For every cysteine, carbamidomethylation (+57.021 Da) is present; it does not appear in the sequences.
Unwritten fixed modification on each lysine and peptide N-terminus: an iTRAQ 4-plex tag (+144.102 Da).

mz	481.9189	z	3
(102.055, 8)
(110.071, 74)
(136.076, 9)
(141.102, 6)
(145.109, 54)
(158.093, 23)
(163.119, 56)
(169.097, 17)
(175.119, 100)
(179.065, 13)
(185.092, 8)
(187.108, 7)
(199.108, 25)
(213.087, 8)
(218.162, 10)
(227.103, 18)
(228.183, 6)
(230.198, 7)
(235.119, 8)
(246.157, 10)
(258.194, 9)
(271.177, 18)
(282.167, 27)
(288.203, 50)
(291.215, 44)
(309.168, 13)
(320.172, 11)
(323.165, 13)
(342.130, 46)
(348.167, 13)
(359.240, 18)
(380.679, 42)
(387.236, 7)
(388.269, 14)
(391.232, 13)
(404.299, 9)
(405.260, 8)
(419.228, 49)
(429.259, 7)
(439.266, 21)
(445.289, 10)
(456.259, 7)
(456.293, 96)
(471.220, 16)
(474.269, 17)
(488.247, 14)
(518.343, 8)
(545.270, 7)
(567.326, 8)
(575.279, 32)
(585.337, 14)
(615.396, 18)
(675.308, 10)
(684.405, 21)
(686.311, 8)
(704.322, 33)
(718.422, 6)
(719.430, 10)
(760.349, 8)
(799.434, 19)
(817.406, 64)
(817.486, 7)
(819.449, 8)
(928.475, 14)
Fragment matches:
mz,ion
102.055,Imm-E
110.071,Imm-H
141.102,int PA-CO
145.109,intact tag
158.093,y1-NH3
169.097,int PA
175.119,y1
199.108,int PE-CO
227.103,int PE
235.119,int HP
271.177,y2-NH3
282.167,b1
288.203,y2
323.165,b4²⁺
342.130,int PED
359.240,y3
380.679,b5²⁺
391.232,a2
419.228,b2
439.266,y4-NH3
456.293,y4
567.326,y5-H2O
585.337,y5
684.405,y6
760.349,b5
799.434,y7
928.475,y8
Assignment: HHPEDVEPALR (99%)
Modified residues: only the fixed ones | Formula: C60[13C]3H98N19[15N]O19 | Calculated monoisotopic mass: 1442.7388 Da | Precursor mass error: -2.7 ppm | Cleavages seen: 10 of 10 | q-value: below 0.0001 | Precursor neutral mass: 1442.735 Da

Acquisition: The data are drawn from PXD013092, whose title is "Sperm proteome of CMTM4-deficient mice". Sample: Mus musculus. The sample: material: sperm; itraq mix: Cmtm4 knockout and wild type. Enzyme: trypsin. The peptides were measured on Q Exactive.